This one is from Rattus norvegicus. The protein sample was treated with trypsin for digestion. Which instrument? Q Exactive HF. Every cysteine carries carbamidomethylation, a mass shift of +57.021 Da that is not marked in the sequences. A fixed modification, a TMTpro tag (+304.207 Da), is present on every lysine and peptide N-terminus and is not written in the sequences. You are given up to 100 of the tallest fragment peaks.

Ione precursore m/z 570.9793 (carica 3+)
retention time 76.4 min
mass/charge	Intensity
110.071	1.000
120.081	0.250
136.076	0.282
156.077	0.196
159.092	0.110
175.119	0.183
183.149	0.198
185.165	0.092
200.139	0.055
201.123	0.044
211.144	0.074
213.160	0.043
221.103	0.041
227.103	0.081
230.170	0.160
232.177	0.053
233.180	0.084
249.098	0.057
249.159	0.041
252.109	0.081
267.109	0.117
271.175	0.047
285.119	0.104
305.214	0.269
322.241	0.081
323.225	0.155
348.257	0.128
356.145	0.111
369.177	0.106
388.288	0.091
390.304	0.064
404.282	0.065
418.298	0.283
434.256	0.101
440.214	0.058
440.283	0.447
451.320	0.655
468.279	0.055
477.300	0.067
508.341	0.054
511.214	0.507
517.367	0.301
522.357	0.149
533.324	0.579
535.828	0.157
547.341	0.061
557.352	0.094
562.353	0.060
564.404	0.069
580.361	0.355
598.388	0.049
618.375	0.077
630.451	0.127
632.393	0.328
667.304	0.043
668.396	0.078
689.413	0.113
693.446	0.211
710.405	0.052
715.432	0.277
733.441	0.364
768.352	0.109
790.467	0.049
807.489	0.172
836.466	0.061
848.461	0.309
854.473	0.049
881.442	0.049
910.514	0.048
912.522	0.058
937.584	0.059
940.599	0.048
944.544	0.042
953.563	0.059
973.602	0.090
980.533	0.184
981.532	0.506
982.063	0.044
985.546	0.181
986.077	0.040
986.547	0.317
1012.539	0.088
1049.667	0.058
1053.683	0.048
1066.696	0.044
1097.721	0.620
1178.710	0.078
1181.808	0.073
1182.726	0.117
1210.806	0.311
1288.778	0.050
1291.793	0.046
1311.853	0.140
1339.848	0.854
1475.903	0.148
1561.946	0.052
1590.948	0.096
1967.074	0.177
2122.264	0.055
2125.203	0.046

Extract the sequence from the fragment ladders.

For precursor m/z 570.9793 and charge 3+: neutral mass 1709.916 Da.

We read the y series from the C-terminus, starting from water plus a proton (19.018):
y1 156.077: +137.059 = H
y2 285.119: +129.042 = E
y4 511.214: +226.095 = maybe E + P; order not shown
y ion 667.304: +156.090 = maybe R, or G + V; order not shown
y ion 768.352: +101.048 = T
y ion 881.442: +113.090 = L/I
The gap from the last y ion to the whole peptide (MH+) is 829.48, which corresponds to unidentified residues

With a proton (1.007) as the starting point, the b ladder from the N-terminus reads:
b1 418.298: +417.291 = L/I with the terminal +304.21
b2 533.324: +115.026 = D
b3 632.393: +99.069 = V
b4 733.441: +101.048 = T

Joining the ladders at b 733.441 and y 881.442: 97.05 = P

Together the steps give LDVTPLT{156.090}{226.095}EH, with each open stretch written as its mass. Each L may be isoleucine.

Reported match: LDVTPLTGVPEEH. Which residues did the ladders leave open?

Gap 156.090 -> GV (156.090)
Gap 226.095 -> PE (226.095)
Whole peptide: calculated 1709.916 Da, measured 1709.916.

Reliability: confident, 99%
Explained peaks: 110.071 = Imm-H, 156.077 = y1, 267.109 = y2-H2O, 285.119 = y2, 305.214 = whole tag, 356.145 = PEE internal, 390.304 = a1, 418.298 = b1, 468.279 = PLTGV internal, 511.214 = y4, 533.324 = b2, 632.393 = b3, 667.304 = y6, 715.432 = b4-H2O, 733.441 = b4, 768.352 = y7, 881.442 = y8